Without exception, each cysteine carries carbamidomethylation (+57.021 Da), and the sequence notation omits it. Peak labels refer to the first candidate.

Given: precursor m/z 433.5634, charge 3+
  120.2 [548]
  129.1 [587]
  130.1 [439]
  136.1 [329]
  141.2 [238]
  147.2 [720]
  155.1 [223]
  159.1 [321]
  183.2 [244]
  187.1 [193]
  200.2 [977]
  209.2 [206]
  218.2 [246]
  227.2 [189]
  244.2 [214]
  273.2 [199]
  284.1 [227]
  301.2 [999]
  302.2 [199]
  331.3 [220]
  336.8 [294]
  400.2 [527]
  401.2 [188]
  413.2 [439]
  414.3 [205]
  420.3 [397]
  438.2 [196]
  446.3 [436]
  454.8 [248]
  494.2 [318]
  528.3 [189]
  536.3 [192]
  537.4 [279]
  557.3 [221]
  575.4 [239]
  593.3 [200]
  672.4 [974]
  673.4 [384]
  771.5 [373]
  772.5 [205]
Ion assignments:
m/z 147.2: y1 +K
m/z 331.3: y3 +AI
m/z 446.3: y4 +D
m/z 575.4: y5 +E
m/z 672.4: y6 +P
m/z 336.8: y6^2
m/z 771.5: y7 +V
m/z 454.8: y8^2 +H
m/z 536.3: y9^2 +Y
m/z 593.3: y10^2 +I
m/z 528.3: b4
m/z 129.1: y1-18
m/z 557.3: y5-18
m/z 200.2: a2
m/z 136.1: imm Y
m/z 673.4: y6 iso1
m/z 772.5: y7 iso1
Peptide matches: {"NIYHVPEDAIK": 0.99}
PTMs: none
Formula: C59H91N15O18
Mass error: +1.3 ppm
Cleavages seen: 9 of 10
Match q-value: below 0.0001
Protein match: Leucine--tRNA ligase (leuS, A9A564)
Protein's organism: Nitrosopumilus maritimus
Observed mass: 1297.668 Da

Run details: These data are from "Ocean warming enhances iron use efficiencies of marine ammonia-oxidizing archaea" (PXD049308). The biological source of the sample is Nitrosopumilus maritimus SCM1. Conditions of this sample: strain: SCM1; material: whole cells; medium: trace metal clean medium with 1 mM ammonia. The protein sample was treated with trypsin for digestion. Acquisition was done on Orbitrap Fusion. Low-resolution MS/MS; allow 0.5 m/z on fragment masses.